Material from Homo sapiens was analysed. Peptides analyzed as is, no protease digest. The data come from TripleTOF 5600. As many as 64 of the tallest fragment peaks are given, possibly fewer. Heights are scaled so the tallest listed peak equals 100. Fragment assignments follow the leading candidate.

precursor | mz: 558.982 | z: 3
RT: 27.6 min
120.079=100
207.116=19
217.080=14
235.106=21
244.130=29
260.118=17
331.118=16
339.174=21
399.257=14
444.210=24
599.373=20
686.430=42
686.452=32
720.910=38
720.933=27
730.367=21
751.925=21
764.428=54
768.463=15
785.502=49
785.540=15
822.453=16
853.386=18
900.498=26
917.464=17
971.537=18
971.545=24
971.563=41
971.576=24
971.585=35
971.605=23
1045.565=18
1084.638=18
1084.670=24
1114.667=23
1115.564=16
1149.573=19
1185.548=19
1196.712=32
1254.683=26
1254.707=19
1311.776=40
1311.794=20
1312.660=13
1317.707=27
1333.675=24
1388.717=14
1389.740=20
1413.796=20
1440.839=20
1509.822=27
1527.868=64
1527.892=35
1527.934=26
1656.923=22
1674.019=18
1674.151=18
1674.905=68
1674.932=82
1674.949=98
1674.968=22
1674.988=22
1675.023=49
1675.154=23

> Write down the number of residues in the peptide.
16 amino acid residues.

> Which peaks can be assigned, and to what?
120.079: imm. F
207.116: a2+
235.106: b2+
444.210: internal SENL
599.373: y12++
686.430: y7+
720.910: y14++
764.428: y15++
768.463: y8-NH3+
785.502: y8+
900.498: y9+
971.563: y10+
1084.638: y11+
1311.776: y13+
1440.839: y14+
1509.822: y15-H2O+
1527.868: y15+
1674.905: precursor+

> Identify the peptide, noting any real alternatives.
FSENLLADVKGARAAL (0.99)

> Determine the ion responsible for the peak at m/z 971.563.
Ion: y10+. m/z: 971.563. Corresponds to the last 10 residues (ADVKGARAAL), charge 1+.

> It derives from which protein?
Syntaxin-11 (STX11, O75558), residues 189 to 204.